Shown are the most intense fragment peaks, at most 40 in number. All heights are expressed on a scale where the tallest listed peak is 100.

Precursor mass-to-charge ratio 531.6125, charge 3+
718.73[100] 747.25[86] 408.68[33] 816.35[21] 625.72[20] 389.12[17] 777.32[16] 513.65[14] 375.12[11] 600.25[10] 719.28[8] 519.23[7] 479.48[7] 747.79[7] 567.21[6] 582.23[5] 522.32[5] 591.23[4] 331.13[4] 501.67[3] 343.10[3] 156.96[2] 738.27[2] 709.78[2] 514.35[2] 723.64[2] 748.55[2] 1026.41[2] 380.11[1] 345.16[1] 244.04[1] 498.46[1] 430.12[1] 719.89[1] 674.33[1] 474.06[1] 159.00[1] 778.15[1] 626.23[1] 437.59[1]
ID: VGWSHPLPQCEIVK
Est. probability: 0.99
Next best: nothing close
PTMs: none
Formula: C73H113N19O19S
Mass error: -1.5 ppm
Explained intensity: 85%
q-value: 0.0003
Source protein: C4b-binding protein alpha chain (C4BPA, P04003)
Location: 161-174
Precursor neutral mass: 1591.816 Da
Cleavage: one end was not made by the enzyme
Order not shown by the fragments: P6-L7, C10-K14
Ion assignments:
718.73[100] [y12^2+] 747.25[86] [y13^2+] 408.68[33] [y7^2+] 816.35[21] [y7] 625.72[20] [y11^2+] 389.12[17] [b7^2+] 777.32[16] [b7] 513.65[14] [y9^2+] 375.12[11] [?] 600.25[10] [?] 719.28[8] [y6] 519.23[7] [?] 479.48[7] [y12^3+] 747.79[7] [?] 567.21[6] [b5] 582.23[5] [y10^2+] 522.32[5] [?] 591.23[4] [y5] 331.13[4] [?] 501.67[3] [b9^2+] 343.10[3] [b3] 156.96[2] [b2] 738.27[2] [y13-H2O^2+] 709.78[2] [?] 514.35[2] [?] 723.64[2] [?] 748.55[2] [?] 1026.41[2] [?] 380.11[1] [?] 345.16[1] [?] 244.04[1] [?] 498.46[1] [?] 430.12[1] [b4] 719.89[1] [?] 674.33[1] [?] 474.06[1] [?] 159.00[1] [W immonium] 778.15[1] [b7 13C] 626.23[1] [?] 437.59[1] [?]

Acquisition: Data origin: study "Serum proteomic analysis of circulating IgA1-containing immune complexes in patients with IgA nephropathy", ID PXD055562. Sample: Homo sapiens. Digestion enzyme: trypsin. Note that the instrument was LTQ Orbitrap Velos. Fragment tolerance: 0.5 m/z.